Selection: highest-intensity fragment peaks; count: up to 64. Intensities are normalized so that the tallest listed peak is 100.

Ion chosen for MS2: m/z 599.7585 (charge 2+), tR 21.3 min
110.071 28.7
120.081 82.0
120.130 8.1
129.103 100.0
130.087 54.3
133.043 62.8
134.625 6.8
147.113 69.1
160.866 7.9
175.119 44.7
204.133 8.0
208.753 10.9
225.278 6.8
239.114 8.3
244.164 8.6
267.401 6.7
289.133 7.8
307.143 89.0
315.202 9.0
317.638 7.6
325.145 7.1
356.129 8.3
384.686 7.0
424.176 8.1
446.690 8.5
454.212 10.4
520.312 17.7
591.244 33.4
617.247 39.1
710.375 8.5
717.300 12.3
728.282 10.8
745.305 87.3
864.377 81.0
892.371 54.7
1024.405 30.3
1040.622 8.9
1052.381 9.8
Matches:
#1 NGRC[Carbamidomethyl]EQFC[Carbamidomethyl]K (confidence 95%)
Molecular formula: C47H75N17O16S2; Intensity explained: 74%; Cleavages seen: 4 of 8; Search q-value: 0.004; Species: Homo sapiens; Residues whose order the peaks leave open: N1-E5
Assigned peaks:
147.113 → y1
307.143 → y2
454.212 → y3
617.247 → b5
745.305 → b6
892.371 → b7
446.690 → b7^2+
129.103 → y1-H2O
130.087 → y1-NH3
289.133 → y2-H2O
728.282 → b6-NH3
864.377 → a7
591.244 → prec-NH3^2+
120.081 → immonium F
133.043 → immonium C(cam)

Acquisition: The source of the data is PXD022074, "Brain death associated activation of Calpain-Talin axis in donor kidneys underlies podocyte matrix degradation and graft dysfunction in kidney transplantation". Sample from Homo sapiens. Digestion was done with trypsin. The experiment used Q Exactive HF as its mass spectrometer.